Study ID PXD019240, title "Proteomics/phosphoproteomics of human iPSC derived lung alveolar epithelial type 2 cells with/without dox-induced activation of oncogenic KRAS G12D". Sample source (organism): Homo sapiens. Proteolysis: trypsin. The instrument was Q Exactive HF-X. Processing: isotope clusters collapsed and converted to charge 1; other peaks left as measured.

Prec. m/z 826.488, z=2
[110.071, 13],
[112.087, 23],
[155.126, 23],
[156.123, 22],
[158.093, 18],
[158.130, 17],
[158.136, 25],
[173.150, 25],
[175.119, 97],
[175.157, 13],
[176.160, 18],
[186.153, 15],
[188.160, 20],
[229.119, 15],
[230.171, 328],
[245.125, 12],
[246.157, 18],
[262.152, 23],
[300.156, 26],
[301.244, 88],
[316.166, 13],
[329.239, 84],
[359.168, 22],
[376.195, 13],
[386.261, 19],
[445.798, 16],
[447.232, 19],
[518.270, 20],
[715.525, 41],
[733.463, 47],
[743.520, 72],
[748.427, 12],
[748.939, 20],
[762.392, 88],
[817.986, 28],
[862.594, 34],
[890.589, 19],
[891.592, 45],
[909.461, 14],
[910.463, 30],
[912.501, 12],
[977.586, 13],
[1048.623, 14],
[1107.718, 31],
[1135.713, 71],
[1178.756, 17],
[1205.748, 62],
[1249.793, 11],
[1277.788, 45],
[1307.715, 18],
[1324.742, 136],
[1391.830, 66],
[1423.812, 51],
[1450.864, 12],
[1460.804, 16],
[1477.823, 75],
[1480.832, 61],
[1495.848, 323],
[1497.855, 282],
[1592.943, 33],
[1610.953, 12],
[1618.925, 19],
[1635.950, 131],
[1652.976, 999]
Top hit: [+229.1629]-VGK[+229.1629]FPFAANSR (very strong)
Calculated monoisotopic mass: 1650.9612 Da
Bond coverage: 9 of 10
From protein: Dihydrolipoyl dehydrogenase, mitochondrial (DLD, P09622)
Labelled peaks:
  112.087 R-NH3 immonium
  158.093 y1-NH3
  175.119 y1
  230.171 intact tag
  245.125 y2-NH3
  262.152 y2
  301.244 a1
  329.239 b1
  359.168 y3-NH3
  376.195 y3
  386.261 b2
  447.232 y4
  518.270 y5
  715.525 a3
  743.520 b3
  762.392 y7
  862.594 a4
  890.589 b4
  909.461 y8
  1205.748 b7